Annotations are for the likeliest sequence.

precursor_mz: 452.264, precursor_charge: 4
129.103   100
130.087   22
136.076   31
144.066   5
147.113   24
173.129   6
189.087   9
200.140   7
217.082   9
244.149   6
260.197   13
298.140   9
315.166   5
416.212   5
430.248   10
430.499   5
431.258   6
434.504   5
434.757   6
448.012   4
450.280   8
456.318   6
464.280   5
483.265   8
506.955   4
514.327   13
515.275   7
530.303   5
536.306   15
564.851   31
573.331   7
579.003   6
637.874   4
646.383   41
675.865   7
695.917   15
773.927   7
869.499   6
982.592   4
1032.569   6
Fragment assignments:
y1-H2O: 129.103
y1-NH3: 130.087
imm Y: 136.076
y1: 147.113
int(DT-CO): 189.087
b2: 200.140
int(DT): 217.082
y2: 260.197
b3-NH3: 298.140
b3: 315.166
b4: 416.212
y11^3+: 431.258
y15^4+: 434.504
y15^4+ isotope: 434.757
p-NH3^4+: 448.012
y8^2+: 450.280
y4: 456.318
y12^3+: 464.280
b13^3+: 483.265
y9^2+: 514.327
y14^3+: 536.306
y10^2+: 564.851
y15^3+: 579.003
y11-NH3^2+: 637.874
y11^2+: 646.383
b12^2+: 675.865
y12^2+: 695.917
b14^2+: 773.927
Call: AKDTVYTKGRVMPVLK
Conf.: 99%
Alternatives: none
Mods: none; Theoretical neutral mass: 1805.0233 Da; Matched intensity: 85%; Bond coverage: 12 of 15; Species: Homo sapiens

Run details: Derived from Homo sapiens. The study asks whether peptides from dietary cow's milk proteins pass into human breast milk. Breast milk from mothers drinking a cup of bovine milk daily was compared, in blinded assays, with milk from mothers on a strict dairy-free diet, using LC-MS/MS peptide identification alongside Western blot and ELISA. Recorded for this sample: material: breast milk. Digest: trypsin. Fragmented by HCD.